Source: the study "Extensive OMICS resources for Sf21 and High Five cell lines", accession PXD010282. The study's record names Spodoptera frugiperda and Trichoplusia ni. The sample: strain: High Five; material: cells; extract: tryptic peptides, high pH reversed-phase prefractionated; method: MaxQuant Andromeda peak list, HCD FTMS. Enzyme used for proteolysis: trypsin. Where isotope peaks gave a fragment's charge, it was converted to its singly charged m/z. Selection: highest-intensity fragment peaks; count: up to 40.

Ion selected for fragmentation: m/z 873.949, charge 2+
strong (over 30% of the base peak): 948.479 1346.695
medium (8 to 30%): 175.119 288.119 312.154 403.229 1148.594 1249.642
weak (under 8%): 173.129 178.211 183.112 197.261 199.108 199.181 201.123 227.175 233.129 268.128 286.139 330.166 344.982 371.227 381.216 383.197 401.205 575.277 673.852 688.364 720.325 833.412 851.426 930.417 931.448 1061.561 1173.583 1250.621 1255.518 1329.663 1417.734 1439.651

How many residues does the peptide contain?
It contains 16 residues.

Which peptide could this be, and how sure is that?
LSEAPTSLPYLGDLDR
Est. probability: 0.99

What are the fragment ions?
948.479 y8 | 1346.695 y12 | 1148.594 y10 | 312.154 b3-H2O | 175.119 y1 | 403.229 y3 | 1249.642 y11 | 288.119 int(SEA) | 1061.561 y9 | 268.128 int(PTS-H2O) | 330.166 b3 | 201.123 b2 | 575.277 y5 | 199.108 int(PT) | 183.112 b2-H2O | 1417.734 y13 | 173.129 a2 | 833.412 y7-H2O | 851.426 y7 | 286.139 int(PTS) | 673.852 y12^2 | 1329.663 y12-NH3 | 383.197 b4-H2O | 688.364 y6 | 931.448 y8-NH3 | 401.205 b4